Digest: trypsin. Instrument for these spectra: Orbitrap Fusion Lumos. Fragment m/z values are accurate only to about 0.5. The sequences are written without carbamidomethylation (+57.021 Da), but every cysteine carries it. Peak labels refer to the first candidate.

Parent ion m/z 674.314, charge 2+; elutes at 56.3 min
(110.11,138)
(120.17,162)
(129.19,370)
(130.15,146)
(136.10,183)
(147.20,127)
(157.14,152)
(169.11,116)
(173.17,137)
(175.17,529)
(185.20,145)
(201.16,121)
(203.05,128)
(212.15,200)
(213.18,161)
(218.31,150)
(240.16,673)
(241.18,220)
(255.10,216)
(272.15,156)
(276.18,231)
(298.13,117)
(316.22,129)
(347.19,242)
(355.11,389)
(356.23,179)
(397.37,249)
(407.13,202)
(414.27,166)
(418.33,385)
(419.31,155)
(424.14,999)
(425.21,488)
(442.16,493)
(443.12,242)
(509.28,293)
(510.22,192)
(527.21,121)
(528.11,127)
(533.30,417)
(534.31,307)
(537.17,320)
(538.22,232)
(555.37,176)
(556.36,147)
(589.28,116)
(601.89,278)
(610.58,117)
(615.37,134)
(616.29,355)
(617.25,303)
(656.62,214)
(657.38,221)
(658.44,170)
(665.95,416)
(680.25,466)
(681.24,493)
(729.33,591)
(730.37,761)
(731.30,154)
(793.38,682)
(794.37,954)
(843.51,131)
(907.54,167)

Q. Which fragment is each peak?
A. y1 +R 175.17, y2 +T 276.18, y3 +A 347.19, y4 +A 418.33, y5 +D 533.30, y6 +M(ox) 680.25, y7 +I 793.38, y7^2 397.37, b2 +(pyro)-QQ 240.16, b3 +D 355.11, b4 +S 442.16, y1-18 157.14, b4-18 424.14, b5-18 537.17, a2 212.15, a4 414.27, a5 527.21

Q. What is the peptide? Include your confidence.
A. (pyro)-QQDSIIM(ox)DAATR
Estimated confidence: firm
Other candidates: none close